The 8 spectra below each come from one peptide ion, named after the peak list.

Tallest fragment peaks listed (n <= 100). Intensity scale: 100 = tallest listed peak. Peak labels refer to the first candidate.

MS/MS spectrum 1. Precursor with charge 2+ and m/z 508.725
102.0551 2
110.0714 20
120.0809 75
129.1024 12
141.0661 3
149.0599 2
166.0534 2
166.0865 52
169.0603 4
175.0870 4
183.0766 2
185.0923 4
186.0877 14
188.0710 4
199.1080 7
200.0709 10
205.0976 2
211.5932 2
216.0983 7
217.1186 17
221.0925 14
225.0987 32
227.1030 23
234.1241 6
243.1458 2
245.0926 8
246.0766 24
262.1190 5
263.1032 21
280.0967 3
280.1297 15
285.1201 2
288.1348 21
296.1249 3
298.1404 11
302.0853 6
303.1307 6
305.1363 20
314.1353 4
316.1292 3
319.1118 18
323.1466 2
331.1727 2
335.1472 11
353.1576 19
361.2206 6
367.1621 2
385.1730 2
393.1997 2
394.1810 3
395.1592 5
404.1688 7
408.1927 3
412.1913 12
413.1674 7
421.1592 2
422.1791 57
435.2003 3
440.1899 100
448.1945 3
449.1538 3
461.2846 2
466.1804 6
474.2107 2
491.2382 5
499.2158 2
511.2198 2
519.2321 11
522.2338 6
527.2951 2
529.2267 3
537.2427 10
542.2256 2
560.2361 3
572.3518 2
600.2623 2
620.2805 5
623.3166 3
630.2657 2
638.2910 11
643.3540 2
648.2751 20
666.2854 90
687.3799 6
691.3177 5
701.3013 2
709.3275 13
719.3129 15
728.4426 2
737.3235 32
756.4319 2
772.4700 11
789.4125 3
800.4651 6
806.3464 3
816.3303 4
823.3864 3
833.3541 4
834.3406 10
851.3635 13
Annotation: {"y1": 166.0865, "y2": 280.1297, "b2": 225.0987, "b3": 353.1576, "b4": 440.1899, "b5": 537.2427, "b6": 666.2854, "b7": 737.3235, "b8": 851.3635, "y2-H2O": 262.1190, "y2-NH3": 263.1032, "y5-NH3": 560.2361, "b3-H2O": 335.1472, "b4-H2O": 422.1791, "b4-H2O++": 211.5932, "b5-H2O": 519.2321, "b6-H2O": 648.2751, "b7-H2O": 719.3129, "b8-H2O": 833.3541, "b8-NH3": 834.3406, "a4": 412.1913, "a6": 638.2910, "a7": 709.3275, "internal SP": 185.0923, "internal AN": 186.0877, "internal PE-CO": 199.1080, "internal SQ": 216.0983, "internal PE": 227.1030, "internal SQS-H2O": 285.1201, "internal SPE-H2O": 296.1249, "internal PEA": 298.1404, "internal SQS": 303.1307, "internal SPE": 314.1353, "internal SPEA": 385.1730, "imm. E": 102.0551, "imm. H": 110.0714, "imm. F": 120.0809}
Putative IDs:
1) HSQSPEANF | high, 99%

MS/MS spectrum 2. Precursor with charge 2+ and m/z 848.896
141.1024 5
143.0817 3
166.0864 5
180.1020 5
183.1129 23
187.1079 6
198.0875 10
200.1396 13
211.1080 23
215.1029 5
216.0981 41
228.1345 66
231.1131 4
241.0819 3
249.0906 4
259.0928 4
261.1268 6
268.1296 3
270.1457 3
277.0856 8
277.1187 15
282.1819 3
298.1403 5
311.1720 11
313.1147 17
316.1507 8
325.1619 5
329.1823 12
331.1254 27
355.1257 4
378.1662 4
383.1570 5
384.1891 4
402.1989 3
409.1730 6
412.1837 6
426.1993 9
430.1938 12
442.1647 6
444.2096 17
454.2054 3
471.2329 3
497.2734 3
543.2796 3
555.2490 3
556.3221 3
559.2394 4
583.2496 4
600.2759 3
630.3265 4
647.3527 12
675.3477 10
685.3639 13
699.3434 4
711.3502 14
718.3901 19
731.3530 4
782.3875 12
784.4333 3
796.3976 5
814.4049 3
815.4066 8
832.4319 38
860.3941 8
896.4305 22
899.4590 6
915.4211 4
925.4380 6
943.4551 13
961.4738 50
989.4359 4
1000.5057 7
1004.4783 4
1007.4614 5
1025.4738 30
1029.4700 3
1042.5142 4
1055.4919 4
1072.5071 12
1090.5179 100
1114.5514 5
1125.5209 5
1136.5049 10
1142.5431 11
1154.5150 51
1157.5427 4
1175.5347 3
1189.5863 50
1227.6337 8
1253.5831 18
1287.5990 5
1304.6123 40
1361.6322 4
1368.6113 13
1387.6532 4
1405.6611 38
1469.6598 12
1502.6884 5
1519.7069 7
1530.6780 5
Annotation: {"y1": 166.0864, "y3": 442.1647, "y4": 555.2490, "y5": 711.3502, "y6": 782.3875, "y7": 896.4305, "y8": 1025.4738, "y9": 1154.5150, "y10": 1253.5831, "y11": 1368.6113, "y12": 1469.6598, "b2": 228.1345, "b3": 329.1823, "b4": 444.2096, "b5": 543.2796, "b10": 1142.5431, "y2-H2O": 277.1187, "y3-CH4SO": 378.1662, "y5-CH4SO": 647.3527, "y6-CH4SO": 718.3901, "y7-CH4SO": 832.4319, "y8-CH4SO": 961.4738, "y8-H2O": 1007.4614, "y9-CH4SO": 1090.5179, "y9-H2O": 1136.5049, "y10-CH4SO": 1189.5863, "y11-CH4SO": 1304.6123, "y12-CH4SO": 1405.6611, "y13-CH4SO": 1519.7069, "b2-NH3": 211.1080, "b3-H2O": 311.1720, "b4-H2O": 426.1993, "b10-NH3": 1125.5209, "a2": 200.1396, "a10": 1114.5514, "internal TDV-H2O": 298.1403, "internal NTD-H2O": 313.1147, "internal TDV": 316.1507, "internal NTD": 331.1254, "internal NTDV": 430.1938, "internal ENAR": 471.2329}
Putative IDs:
1) INTDVEENARIM(+15.99)EF | high, 99%

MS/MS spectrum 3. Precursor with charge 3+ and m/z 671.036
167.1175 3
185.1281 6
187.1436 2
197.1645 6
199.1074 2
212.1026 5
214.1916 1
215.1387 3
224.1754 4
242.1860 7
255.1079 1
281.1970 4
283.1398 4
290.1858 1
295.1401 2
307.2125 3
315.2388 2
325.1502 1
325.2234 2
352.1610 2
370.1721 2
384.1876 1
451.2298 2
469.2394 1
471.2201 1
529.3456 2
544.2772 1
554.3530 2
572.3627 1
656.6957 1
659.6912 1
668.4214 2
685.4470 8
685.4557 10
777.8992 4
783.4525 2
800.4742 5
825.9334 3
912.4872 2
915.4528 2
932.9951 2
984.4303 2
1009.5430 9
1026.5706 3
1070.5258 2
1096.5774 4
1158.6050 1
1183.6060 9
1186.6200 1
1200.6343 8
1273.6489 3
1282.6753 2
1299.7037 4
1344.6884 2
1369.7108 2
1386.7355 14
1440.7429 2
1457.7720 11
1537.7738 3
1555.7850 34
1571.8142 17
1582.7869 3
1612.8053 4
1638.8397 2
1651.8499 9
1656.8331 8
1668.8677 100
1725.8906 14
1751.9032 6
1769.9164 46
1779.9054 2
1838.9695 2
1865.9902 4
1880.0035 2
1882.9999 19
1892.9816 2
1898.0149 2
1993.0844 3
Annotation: {"y4": 529.3456, "y5": 685.4470, "y6": 800.4742, "y8": 1026.5706, "y10": 1200.6343, "y11": 1299.7037, "y12": 1386.7355, "y13": 1457.7720, "y14": 1571.8142, "y15": 1668.8677, "y16": 1769.9164, "y17": 1882.9999, "b2": 242.1860, "b17": 1880.0035, "y5-NH3": 668.4214, "y6-NH3": 783.4525, "y7-NH3": 912.4872, "y8-NH3": 1009.5430, "y9-NH3": 1096.5774, "y10-NH3": 1183.6060, "y11-NH3": 1282.6753, "y12-NH3": 1369.7108, "y13-NH3": 1440.7429, "y14-NH3++": 777.8992, "y15-NH3": 1651.8499, "y15-H2O++": 825.9334, "y16-H2O": 1751.9032, "y17-H2O++": 932.9951, "b2-H2O": 224.1754, "b3-H2O": 325.2234, "a2": 214.1916, "a3": 315.2388, "internal LT-CO": 187.1436, "internal TP": 199.1074, "internal PN": 212.1026, "internal LT": 215.1387, "internal PNA": 283.1398, "internal PNAS": 370.1721, "internal TPNA": 384.1876, "internal PNASV": 469.2394, "internal RQIR": 554.3530}
Putative IDs:
1) KLTPNASVSSPEDRQIRL | high, 99%

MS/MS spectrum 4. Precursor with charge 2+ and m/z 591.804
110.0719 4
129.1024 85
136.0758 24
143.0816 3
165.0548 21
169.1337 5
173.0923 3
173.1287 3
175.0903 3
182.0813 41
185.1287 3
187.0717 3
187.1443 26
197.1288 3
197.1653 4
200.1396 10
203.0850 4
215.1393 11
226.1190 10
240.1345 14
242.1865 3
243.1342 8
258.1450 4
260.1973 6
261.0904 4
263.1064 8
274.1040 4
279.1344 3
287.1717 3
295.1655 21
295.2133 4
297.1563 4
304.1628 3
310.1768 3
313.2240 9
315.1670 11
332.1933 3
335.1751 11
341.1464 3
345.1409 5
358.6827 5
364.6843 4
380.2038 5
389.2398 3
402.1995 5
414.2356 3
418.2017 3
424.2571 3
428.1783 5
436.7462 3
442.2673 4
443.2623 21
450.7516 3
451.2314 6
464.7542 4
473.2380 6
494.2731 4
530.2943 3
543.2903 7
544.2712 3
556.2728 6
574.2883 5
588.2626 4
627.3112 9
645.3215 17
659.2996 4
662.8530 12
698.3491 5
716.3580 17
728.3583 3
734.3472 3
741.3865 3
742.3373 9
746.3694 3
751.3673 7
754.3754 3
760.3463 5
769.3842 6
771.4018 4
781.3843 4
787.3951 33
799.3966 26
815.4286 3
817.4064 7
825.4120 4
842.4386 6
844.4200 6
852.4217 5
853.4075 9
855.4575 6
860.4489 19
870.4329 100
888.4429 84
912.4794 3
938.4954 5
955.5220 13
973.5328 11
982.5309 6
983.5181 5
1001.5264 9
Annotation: {"y1": 182.0813, "y2": 295.1655, "b3": 315.1670, "b4": 443.2623, "b5": 530.2943, "b6": 645.3215, "b7": 716.3580, "b7++": 358.6827, "b8": 787.3951, "b9": 888.4429, "b10": 1001.5264, "b2-H2O": 226.1190, "b3-H2O": 297.1563, "b6-H2O": 627.3112, "b7-H2O": 698.3491, "b8-H2O": 769.3842, "b9-H2O": 870.4329, "b10-H2O": 983.5181, "a3": 287.1717, "a9": 860.4489, "a10": 973.5328, "internal AA": 143.0816, "internal AT": 173.0923, "internal DA": 187.0717, "internal TI-CO": 187.1443, "internal TI-H2O": 197.1288, "internal AK": 200.1396, "internal TI": 215.1393, "internal SDA": 274.1040, "internal SDAA": 345.1409, "internal DAKS": 402.1995, "imm. Y": 136.0758}
Putative IDs:
1) KDAKSDAATIY | high, 99%

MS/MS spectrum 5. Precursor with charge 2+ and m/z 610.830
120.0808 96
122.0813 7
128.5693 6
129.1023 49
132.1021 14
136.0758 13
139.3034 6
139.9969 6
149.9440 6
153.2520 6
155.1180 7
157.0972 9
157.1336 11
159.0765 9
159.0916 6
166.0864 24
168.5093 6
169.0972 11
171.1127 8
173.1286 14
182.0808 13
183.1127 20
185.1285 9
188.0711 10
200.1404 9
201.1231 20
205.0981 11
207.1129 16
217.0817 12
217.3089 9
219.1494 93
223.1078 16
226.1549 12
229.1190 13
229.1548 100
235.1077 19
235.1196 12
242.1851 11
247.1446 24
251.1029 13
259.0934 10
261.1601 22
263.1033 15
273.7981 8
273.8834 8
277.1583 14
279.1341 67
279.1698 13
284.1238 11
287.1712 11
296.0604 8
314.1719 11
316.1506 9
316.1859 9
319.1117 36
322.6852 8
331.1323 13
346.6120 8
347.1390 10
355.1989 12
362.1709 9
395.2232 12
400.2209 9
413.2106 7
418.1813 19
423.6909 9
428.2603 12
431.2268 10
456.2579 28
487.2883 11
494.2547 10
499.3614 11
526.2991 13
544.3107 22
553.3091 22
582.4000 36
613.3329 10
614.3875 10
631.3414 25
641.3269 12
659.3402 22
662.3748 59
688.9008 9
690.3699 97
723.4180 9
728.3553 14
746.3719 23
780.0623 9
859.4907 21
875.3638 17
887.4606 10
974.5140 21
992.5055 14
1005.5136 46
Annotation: {"y1": 132.1021, "y2": 229.1548, "y3": 316.1859, "y6": 614.3875, "y9": 859.4907, "y10": 974.5140, "b2": 247.1446, "b3": 362.1709, "b10": 992.5055, "b9-H2O": 887.4606, "a2": 219.1494, "internal TGK": 287.1712, "imm. F": 120.0808}
Putative IDs:
1) VFDSGTGKLSPL | high, 99%

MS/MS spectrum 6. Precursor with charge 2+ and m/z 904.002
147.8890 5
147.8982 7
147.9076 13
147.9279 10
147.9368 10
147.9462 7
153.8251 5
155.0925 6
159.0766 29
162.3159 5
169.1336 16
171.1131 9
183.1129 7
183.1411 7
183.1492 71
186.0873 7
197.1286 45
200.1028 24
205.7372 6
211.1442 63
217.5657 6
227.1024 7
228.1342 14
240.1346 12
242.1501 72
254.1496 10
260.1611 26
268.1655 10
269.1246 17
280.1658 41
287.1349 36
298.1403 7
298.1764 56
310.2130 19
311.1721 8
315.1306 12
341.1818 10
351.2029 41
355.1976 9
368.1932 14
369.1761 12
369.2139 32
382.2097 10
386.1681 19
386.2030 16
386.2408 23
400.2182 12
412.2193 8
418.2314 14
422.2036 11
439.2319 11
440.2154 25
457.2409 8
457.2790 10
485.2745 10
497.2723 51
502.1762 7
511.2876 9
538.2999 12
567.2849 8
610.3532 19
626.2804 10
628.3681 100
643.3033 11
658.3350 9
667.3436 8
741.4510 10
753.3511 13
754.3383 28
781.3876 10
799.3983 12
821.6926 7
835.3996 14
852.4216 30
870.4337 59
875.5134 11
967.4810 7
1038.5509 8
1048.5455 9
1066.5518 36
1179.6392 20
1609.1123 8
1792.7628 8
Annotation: {"y2": 260.1611, "y4": 418.2314, "y6": 628.3681, "y7": 741.4510, "b2": 228.1342, "b4": 386.2030, "b5": 485.2745, "b8": 799.3983, "b9": 870.4337, "b10": 967.4810, "b11": 1066.5518, "b12": 1179.6392, "y2-H2O": 242.1501, "y4-H2O": 400.2182, "y6-H2O": 610.3532, "b4-H2O": 368.1932, "b4-NH3": 369.1761, "b6-H2O": 538.2999, "b7-H2O": 667.3436, "b8-H2O": 781.3876, "b9-H2O": 852.4216, "b11-H2O": 1048.5455, "a5": 457.2790, "internal APV": 268.1655, "internal QGT-H2O": 269.1246, "internal PIS-H2O": 280.1658, "internal QGT": 287.1349, "internal PIS": 298.1764, "internal PVI": 310.2130, "internal AEN": 315.1306, "internal PISA": 369.2139, "internal NAPV": 382.2097, "internal AENA": 386.1681, "internal PISAQ": 497.2723}
Putative IDs:
1) VQGTVAENAPVIPISAQL | high, 99%

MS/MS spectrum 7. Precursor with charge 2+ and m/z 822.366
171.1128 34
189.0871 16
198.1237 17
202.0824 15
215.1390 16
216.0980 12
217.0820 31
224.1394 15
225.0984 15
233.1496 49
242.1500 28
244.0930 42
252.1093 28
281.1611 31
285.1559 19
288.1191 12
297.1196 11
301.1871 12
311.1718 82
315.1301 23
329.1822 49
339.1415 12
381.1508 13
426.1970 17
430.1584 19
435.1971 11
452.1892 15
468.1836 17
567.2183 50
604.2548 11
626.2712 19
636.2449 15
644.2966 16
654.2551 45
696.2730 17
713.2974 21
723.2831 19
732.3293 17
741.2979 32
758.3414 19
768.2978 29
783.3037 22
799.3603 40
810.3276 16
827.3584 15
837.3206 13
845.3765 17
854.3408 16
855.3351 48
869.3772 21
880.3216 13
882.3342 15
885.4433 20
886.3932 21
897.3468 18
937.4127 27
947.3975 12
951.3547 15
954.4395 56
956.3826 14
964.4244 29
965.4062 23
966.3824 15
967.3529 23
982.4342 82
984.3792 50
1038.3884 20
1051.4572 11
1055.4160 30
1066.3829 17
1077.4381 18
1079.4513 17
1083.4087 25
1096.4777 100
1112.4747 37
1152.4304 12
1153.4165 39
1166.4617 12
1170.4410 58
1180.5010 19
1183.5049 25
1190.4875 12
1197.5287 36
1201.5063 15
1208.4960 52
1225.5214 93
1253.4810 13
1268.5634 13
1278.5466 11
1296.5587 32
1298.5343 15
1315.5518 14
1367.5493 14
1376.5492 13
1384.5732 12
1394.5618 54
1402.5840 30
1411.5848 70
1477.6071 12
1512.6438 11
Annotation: {"y2": 233.1496, "y7": 799.3603, "y8": 886.3932, "y11": 1201.5063, "y12": 1315.5518, "y13": 1402.5840, "b2": 242.1500, "b3": 329.1822, "b6": 644.2966, "b7": 758.3414, "b8": 845.3765, "b9": 982.4342, "b10": 1096.4777, "b11": 1225.5214, "b12": 1296.5587, "b13": 1411.5848, "b14": 1512.6438, "y2-H2O": 215.1390, "y11-H2O": 1183.5049, "y12-NH3": 1298.5343, "y13-H2O": 1384.5732, "b2-H2O": 224.1394, "b3-H2O": 311.1718, "b4-NH3": 426.1970, "b8-H2O": 827.3584, "b9-H2O": 964.4244, "b9-NH3": 965.4062, "b10-NH3": 1079.4513, "b11-NH3": 1208.4960, "b11-H2O++": 604.2548, "b12-H2O": 1278.5466, "b13-NH3": 1394.5618, "a3": 301.1871, "a9": 954.4395, "a11": 1197.5287, "a12": 1268.5634, "internal DT-CO": 189.0871, "internal SN": 202.0824, "internal NE-CO": 216.0980, "internal DT": 217.0820, "internal SH": 225.0984, "internal NE": 244.0930, "internal HN": 252.1093, "internal ADT": 288.1191, "internal NEA-H2O": 297.1196, "internal NEA": 315.1301, "internal NSH": 339.1415, "internal HNE": 381.1508, "internal NEAD": 430.1584, "internal HNEA": 452.1892, "internal SHNE": 468.1836}
Putative IDs:
1) (+42.01)-AKSNSNNSHNEADTL | high, 99%

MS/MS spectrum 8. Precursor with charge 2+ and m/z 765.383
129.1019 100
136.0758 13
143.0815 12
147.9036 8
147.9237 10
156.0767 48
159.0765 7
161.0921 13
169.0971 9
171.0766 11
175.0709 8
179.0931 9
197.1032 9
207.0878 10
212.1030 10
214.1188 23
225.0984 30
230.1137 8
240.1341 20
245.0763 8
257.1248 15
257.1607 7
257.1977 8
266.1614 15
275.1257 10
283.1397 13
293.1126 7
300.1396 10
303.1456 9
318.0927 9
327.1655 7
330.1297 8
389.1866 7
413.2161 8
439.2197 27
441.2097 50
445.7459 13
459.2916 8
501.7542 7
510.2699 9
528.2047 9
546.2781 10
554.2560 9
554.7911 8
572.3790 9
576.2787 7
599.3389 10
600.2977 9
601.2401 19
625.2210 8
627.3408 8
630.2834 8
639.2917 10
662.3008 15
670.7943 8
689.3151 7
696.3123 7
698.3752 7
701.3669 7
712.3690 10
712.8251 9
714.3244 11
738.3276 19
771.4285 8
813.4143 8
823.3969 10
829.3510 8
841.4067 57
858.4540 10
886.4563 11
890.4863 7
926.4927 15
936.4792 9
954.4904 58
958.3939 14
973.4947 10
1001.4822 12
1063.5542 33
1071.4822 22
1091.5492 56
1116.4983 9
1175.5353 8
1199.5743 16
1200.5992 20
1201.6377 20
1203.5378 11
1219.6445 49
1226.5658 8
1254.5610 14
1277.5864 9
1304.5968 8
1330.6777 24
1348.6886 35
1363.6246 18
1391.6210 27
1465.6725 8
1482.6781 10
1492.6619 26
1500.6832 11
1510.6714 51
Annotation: {"y3": 439.2197, "y4": 576.2787, "y9": 1200.5992, "b6": 712.3690, "b7": 841.4067, "b8": 954.4904, "b9": 1091.5492, "b9++": 546.2781, "b10": 1219.6445, "b11": 1348.6886, "y2-H2O": 293.1126, "b7-H2O": 823.3969, "b8-H2O": 936.4792, "b10-H2O": 1201.6377, "b11-H2O": 1330.6777, "a7": 813.4143, "a8": 926.4927, "a9": 1063.5542, "imm. Y": 136.0758}
Putative IDs:
1) ETVPREEIHKEY | high, 99%

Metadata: The sample under study is from Caenorhabditis elegans. Peptides were generated by digestion with chymotrypsin.